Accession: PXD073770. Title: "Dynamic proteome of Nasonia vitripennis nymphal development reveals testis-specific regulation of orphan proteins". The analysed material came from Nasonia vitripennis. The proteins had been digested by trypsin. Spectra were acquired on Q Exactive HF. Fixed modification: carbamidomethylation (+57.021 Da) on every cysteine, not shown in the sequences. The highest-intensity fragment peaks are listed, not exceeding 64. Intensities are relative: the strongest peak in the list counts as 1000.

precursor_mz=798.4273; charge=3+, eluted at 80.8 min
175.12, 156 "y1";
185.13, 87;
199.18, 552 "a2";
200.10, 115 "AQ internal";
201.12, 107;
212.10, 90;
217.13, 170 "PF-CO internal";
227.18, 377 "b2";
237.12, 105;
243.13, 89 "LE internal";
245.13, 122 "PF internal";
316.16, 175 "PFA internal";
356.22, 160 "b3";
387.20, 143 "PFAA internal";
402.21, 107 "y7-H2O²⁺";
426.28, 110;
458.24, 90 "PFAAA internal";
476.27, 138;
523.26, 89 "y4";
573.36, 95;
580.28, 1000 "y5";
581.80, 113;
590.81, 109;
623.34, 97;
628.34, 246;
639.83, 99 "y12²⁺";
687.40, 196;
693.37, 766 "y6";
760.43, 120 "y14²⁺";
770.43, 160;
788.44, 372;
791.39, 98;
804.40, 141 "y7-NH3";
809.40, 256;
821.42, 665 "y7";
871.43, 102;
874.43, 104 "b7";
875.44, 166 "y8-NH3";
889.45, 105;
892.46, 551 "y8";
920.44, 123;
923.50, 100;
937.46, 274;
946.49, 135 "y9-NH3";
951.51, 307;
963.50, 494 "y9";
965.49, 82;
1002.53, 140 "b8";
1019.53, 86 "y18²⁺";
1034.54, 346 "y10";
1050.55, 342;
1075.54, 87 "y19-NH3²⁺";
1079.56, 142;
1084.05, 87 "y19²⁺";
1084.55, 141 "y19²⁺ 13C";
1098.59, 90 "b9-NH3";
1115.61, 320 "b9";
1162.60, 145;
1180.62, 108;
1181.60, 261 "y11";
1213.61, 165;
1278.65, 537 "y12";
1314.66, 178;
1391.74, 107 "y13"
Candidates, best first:
  LLEFNQEKLPFAAAQIGNSFR	0.99
Mods: none | Chemical formula: C110H169N29O31 | Matched intensity: 66% | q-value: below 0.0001 | Organism: Nasonia vitripennis | Order not shown by the fragments: F4-E7, N18-F20